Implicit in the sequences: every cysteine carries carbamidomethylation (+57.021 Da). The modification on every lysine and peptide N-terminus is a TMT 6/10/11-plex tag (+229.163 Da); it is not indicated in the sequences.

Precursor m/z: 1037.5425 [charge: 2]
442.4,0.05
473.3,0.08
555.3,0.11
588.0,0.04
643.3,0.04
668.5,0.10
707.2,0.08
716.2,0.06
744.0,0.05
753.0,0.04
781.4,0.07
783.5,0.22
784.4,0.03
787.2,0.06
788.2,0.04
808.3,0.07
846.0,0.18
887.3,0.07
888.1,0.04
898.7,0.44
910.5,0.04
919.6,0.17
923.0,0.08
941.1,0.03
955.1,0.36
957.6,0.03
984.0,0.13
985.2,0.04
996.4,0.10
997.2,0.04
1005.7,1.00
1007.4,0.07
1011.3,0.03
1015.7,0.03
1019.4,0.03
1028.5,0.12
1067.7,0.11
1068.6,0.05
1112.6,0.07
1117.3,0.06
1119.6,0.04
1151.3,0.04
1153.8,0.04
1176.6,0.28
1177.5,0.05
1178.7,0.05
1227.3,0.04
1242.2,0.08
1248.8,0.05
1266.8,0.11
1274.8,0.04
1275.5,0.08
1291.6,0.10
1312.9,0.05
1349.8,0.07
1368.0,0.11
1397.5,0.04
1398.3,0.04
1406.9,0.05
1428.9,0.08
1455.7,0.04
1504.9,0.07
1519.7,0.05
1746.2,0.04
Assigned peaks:
mz,ion
707.2,y6
808.3,y7 +T
1119.6,y10 +PTL
1176.6,y11 +G
1291.6,y12 +D
1519.7,y14 +ID
442.4,b2 +VL
555.3,b3 +L
668.5,b4 +I
783.5,b5 +D
898.7,b6 +D
1153.8,b9 +GPT
1266.8,b10 +L
1368.0,b11 +T
1504.9,b12 +H
846.0,b14²⁺ +GE
919.6,b15²⁺ +M(+15.99)
955.1,b16²⁺ +A
1248.8,b10-H2O
1349.8,b11-H2O
1028.5,prec-H2O²⁺
784.4,b5 isotope
1177.5,y11 isotope
ID: VLLIDDGPTLTHGEM(+15.99)AF (prob. 99%)
Molecular formula: C90[13C]4H149N20[15N]O29S
Backbone bonds with an ion: 13 of 16
Protein: Cobalamin synthesis protein P47K (PAPYR_6463, A0ABQ8UME8)
Position in protein: 876-892
Protein's organism: Paratrimastix pyriformis
Precursor neutral mass: 2073.070 Da
Order not fixed by the main ion series: V1-L2, P8-T9, G13-E14

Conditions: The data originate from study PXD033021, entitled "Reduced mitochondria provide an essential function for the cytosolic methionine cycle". The sample originates from Paratrimastix pyriformis. Experimental condition: material: cells; tmt channels: differential centrifugation subcellular fractions (LOPIT). The protease used was trypsin. Instrument: Orbitrap Fusion, CID. Fragment tolerance: 0.5 m/z.